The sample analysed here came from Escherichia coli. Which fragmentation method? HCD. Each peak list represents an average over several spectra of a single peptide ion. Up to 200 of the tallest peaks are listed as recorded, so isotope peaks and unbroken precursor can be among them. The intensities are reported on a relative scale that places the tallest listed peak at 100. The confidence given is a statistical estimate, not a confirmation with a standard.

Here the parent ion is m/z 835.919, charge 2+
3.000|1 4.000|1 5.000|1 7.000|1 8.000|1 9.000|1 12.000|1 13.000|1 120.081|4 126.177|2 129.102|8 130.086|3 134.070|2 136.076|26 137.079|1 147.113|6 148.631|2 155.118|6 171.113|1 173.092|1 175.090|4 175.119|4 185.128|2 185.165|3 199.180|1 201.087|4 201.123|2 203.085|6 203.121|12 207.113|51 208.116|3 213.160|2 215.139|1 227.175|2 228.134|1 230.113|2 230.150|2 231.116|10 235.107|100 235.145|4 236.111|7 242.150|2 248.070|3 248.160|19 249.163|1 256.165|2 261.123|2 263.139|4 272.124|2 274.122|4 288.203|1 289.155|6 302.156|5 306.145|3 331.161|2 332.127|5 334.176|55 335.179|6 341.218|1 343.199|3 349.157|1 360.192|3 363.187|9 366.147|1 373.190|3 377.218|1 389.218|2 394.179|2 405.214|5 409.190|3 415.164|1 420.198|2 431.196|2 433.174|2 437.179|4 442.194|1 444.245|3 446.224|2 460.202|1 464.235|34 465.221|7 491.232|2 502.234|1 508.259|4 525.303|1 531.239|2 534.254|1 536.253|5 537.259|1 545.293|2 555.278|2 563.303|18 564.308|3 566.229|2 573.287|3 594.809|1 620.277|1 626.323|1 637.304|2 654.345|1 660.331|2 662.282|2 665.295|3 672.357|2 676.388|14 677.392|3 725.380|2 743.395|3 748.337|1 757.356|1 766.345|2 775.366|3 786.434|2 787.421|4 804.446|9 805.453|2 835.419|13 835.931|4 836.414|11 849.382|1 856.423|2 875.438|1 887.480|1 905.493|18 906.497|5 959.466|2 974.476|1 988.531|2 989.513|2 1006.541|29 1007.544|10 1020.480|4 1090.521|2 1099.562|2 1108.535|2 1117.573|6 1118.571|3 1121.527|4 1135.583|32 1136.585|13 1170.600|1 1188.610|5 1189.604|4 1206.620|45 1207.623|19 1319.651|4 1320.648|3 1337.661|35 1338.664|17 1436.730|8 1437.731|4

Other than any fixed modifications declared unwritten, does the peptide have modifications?
No reportable modification.

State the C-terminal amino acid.
Lysine, symbol K.

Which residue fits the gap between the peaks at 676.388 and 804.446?
gap=128.058; residue=glutamine (Q); residue mass=128.059

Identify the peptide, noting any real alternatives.
AYVMAETTQLVTDTK 99%

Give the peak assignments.
235.107	b2
334.176	b3
207.113	a2
1206.620	y11
1337.661	y12
464.235	y4
1135.583	y10
1006.541	y9
136.076	immonium Y
1207.623	y11 iso1
248.160	y2
563.303	y5
905.493	y8
1338.664	y12 iso1
676.388	y6
1136.585	y10 iso1
203.121	int(VM-CO)
231.116	int(VM)
1007.544	y9 iso1
804.446	y7
363.187	y3
129.102	y1-H2O
1436.730	y13
236.111	b2 iso1
465.221	b4
147.113	y1
1117.573	y10-H2O
335.179	b3 iso1
203.085	int(MA)
302.156	int(VMA)
906.497	y8 iso1
1188.610	y11-H2O
332.127	int(MAE)
536.253	b5
787.421	y7-NH3
1437.731	y13 iso1
1319.651	y12-H2O
508.259	a5
263.139	int(YV)
175.090	int(MA-CO)
201.087	int(AE)
1189.604	y11-H2O iso1
235.145	int(YV-CO)
1118.571	y10-H2O iso1
208.116	a2 iso1
444.245	y8-H2O^2
665.295	b6
677.392	y6 iso1
130.086	y1-NH3
185.165	int(LV-CO)
564.308	y5 iso1
1320.648	y12-H2O iso1
343.199	int(TQL)
213.160	int(LV)
446.224	y4-H2O
230.150	y2-H2O
988.531	y9-H2O
805.453	y7 iso1
1090.521	b10-H2O
394.179	int(YVM)
331.161	int(TTQ)
545.293	y5-H2O
242.150	int(QL)
1108.535	b10
230.113	int(TQ)
637.304	a6
660.331	y12-H2O^2
431.196	int(VMAE)
786.434	y7-H2O
989.513	y9-NH3
433.174	int(MAET)
766.345	b7
201.123	int(VT)
849.382	b8-H2O
594.809	y11-H2O^2
249.163	y2 iso1
748.337	b7-H2O
887.480	y8-H2O
173.092	int(AE-CO)
137.079	immonium Y iso1
460.202	int(ETTQ)
341.218	int(QLV)
537.259	b5 iso1

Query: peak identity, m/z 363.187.
m/z 363.187 is labelled y3, which refers to the last 3 residues (DTK), charge 1+.

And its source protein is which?
Iron uptake system component EfeO (efeO, P0AB24), residues 141 to 155.

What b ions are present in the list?
b2, b3, b4, b5, b6, b7 and b10.

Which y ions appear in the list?
y1, y2, y3, y4, y5, y6, y7, y8, y9, y10, y11, y12 and y13.